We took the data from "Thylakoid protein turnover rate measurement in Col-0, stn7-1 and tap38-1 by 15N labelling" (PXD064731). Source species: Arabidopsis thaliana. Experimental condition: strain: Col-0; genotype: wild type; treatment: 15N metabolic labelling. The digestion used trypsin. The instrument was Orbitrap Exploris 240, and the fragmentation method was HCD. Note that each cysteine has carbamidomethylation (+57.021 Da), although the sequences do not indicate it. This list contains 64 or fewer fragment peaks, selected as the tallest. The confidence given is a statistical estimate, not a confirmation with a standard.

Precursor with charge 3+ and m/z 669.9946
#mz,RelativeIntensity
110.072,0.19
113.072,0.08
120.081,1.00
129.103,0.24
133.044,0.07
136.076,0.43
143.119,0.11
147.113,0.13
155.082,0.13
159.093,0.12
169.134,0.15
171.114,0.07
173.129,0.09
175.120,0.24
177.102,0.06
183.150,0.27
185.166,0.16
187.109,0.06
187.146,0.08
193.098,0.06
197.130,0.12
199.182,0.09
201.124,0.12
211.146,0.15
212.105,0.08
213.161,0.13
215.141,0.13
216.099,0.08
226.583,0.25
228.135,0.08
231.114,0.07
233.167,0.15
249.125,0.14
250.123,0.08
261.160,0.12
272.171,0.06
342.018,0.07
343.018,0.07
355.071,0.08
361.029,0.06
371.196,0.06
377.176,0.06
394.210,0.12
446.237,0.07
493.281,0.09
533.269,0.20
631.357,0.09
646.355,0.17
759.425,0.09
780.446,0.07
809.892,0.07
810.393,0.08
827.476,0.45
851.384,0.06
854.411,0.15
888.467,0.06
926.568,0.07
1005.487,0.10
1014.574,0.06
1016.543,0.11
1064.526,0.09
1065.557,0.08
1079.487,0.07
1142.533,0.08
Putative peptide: EFLSELFHSICNNEIR - good
Molecular formula: C88H134N24O28S
Precursor error: +5.0 ppm
Cleavages seen: 4 of 15
Neutral mass: 2006.962 Da
Order not fixed by the main ion series: E1-L3, S4-F7, S9-I15
Fragment ions:
| m/z | ion |
|---|---|
| 120.081 | immonium F |
| 175.120 | y1 |
| 110.072 | immonium H |
| 249.125 | a2 |
| 1005.487 | y8 |
| 810.393 | y13++ 13C |
| 1142.533 | y9 |
| 809.892 | y13++ |
| 133.044 | immonium C(cam) |